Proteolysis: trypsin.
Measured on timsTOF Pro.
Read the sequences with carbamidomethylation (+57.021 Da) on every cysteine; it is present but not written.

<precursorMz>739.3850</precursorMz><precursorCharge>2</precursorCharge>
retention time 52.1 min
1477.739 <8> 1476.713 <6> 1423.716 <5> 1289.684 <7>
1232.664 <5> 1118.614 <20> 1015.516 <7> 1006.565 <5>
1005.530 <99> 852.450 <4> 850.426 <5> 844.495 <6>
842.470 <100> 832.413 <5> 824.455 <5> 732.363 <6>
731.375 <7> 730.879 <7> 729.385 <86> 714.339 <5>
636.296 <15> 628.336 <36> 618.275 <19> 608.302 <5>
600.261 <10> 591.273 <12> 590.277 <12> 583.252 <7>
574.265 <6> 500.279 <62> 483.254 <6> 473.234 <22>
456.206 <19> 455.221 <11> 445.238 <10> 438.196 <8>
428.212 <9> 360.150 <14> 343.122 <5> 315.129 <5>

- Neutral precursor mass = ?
  1476.755 Da, obtained as 2 × (m/z − 1.00728).

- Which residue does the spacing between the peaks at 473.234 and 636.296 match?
  A gap of 163.062 fits tyrosine (Y), residue mass 163.063.

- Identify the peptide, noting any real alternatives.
  STGNLYLTQPLDR
P(correct): 0.99

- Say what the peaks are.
  y7 (842.470), y8 (1005.530), y6 (729.385), y4 (500.279), y5 (628.336), b5 (473.234), y9 (1118.614), b5-NH3 (456.206), b6 (636.296), b4 (360.150), b5-H2O (455.221), a5 (445.238), b7-H2O (731.375), y11 (1289.684), y4-NH3 (483.254), b8-H2O (832.413), b4-NH3 (343.122), a6 (608.302), y10 (1232.664), y7-H2O (824.455), b8 (850.426)

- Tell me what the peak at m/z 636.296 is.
  You are looking at b6 at m/z 636.296, which corresponds to the first 6 residues (STGNLY), charge 1+.

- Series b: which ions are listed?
  b4, b5, b6 and b8.

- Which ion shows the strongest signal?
  Identity of m/z 842.470: y7 - the last 7 residues (LTQPLDR), charge 1+.